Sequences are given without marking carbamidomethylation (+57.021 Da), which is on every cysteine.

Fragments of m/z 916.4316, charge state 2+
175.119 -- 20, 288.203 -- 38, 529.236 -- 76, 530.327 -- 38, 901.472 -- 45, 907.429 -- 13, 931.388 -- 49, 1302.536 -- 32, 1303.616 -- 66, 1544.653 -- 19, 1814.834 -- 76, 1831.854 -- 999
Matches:
1) REGADWTDQQDLELR | high, 90%
Molecular formula: C76H118N24O29
Calculated monoisotopic mass: 1830.8497 Da
Precursor error: -0.5 ppm
Protein: Probable methylcrotonoyl-CoA carboxylase beta chain, mitochondrial (mccc-2, P34385)
Organism: Caenorhabditis elegans
Order taken from the database: R1-D5, W6-D8, Q9-D11, L12-E13
Labelled peaks:
| m/z | ion |
|---|---|
| 175.119 | y1 |
| 288.203 | y2 |
| 529.236 | b5 |
| 530.327 | y4 |
| 901.472 | y7 |
| 907.429 | prec-H2O^2 |
| 931.388 | b8 |
| 1302.536 | b11 |
| 1303.616 | y10 |
| 1544.653 | b13 |
| 1831.854 | prec |

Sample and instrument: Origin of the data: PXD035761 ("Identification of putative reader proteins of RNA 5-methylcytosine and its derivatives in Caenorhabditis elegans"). Sample origin: Caenorhabditis elegans. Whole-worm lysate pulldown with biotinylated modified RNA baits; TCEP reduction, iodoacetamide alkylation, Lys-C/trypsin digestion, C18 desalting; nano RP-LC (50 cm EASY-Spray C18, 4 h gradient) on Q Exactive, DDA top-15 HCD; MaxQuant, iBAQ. Recorded for this sample: material: whole worm lysate, RNA bait pulldown; time: gravid adult; medium: NGM plates with E. coli HB101. The protease here was trypsin. Instrument for these spectra: Q Exactive. Peaks come from MaxQuant's processed lists, in which most multiply charged fragments are given as 1+.